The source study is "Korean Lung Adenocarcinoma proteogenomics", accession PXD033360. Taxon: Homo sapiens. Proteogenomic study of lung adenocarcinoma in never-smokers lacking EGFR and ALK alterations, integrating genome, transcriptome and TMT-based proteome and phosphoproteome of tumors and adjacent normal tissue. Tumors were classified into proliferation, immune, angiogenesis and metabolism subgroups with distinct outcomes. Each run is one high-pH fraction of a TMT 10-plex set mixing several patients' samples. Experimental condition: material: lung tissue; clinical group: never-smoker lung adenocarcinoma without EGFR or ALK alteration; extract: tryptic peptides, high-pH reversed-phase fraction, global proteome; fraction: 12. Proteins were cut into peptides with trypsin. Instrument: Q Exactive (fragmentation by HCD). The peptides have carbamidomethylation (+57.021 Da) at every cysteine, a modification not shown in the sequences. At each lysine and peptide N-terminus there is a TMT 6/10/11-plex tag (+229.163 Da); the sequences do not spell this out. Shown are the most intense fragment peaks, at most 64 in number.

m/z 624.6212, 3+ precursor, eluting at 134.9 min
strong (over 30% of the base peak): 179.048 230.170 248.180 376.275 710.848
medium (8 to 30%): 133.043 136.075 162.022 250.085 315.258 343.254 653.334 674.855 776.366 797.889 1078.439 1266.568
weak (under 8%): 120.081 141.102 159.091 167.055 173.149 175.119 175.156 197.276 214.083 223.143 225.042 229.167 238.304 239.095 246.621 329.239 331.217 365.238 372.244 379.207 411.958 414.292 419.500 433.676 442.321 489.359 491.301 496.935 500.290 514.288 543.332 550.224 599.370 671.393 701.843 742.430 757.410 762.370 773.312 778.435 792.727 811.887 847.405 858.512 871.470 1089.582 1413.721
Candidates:
* LAEQAERYDDMAAC: confident, 99%
Modifications: only the fixed ones
Calculated mass: 1870.8392 Da
Mass error: +1.4 ppm
Bond coverage: 12 of 13
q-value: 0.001
Species: Homo sapiens
Observed mass: 1870.842 Da
Cleavage: one end was not made by the enzyme
Residues whose order the peaks leave open: Y8-D9
Labelled peaks:
* 710.848 = b10++
* 179.048 = y1
* 230.170 = cleaved tag
* 776.366 = b11++
* 250.085 = y2
* 133.043 = imm. C(cam)
* 653.334 = b9++
* 136.075 = imm. Y
* 343.254 = b1
* 315.258 = a1
* 701.843 = b10-H2O++
* 414.292 = b2
* 543.332 = b3
* 871.470 = b6
* 811.887 = b12++
* 671.393 = b4
* 742.430 = b5
* 847.405 = b13++
* 550.224 = RYDD internal
* 514.288 = b7++